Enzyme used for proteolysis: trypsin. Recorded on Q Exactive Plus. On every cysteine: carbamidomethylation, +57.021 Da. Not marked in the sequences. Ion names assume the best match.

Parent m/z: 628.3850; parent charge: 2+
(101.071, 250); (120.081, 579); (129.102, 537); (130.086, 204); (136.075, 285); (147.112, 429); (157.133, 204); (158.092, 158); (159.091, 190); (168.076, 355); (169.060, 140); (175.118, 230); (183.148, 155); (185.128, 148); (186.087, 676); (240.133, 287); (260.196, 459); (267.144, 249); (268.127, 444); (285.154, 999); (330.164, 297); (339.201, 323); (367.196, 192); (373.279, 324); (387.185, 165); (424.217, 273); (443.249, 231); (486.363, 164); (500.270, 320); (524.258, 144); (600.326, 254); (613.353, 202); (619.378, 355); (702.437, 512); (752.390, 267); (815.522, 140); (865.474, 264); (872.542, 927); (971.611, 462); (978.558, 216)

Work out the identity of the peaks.
147.112 (y1 +K), 260.196 (y2 +L), 373.279 (y3 +I), 486.363 (y4 +I), 702.437 (y6 +SE), 815.522 (y7 +I), 872.542 (y8 +G), 971.611 (y9 +V), 186.087 (b2 +QG), 285.154 (b3 +V), 129.102 (y1-H2O), 130.086 (y1-NH3), 168.076 (b2-H2O), 169.060 (b2-NH3), 267.144 (b3-H2O), 268.127 (b3-NH3), 367.196 (b4-NH3), 424.217 (b5-NH3), 752.390 (b8-H2O), 865.474 (b9-H2O), 978.558 (b10-H2O), 101.071 (a1), 158.092 (a2), 619.378 (precursor-H2O(2+)), 330.164 (int ISE), 387.185 (int GISE), 443.249 (int ISEI)

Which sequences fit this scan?
QGVVGISEIILK
Confidence: near certain, 99%

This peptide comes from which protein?
Cell division protein FtsZ (PHATRDRAFT_56595, B7G5F6), residues 252 to 263.

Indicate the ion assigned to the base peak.
The m/z 285.154 peak is b3, meaning the first 3 residues (QGV), charge 1+.

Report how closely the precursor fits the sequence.
A theoretical m/z of 628.3846 puts the error at +0.6 ppm.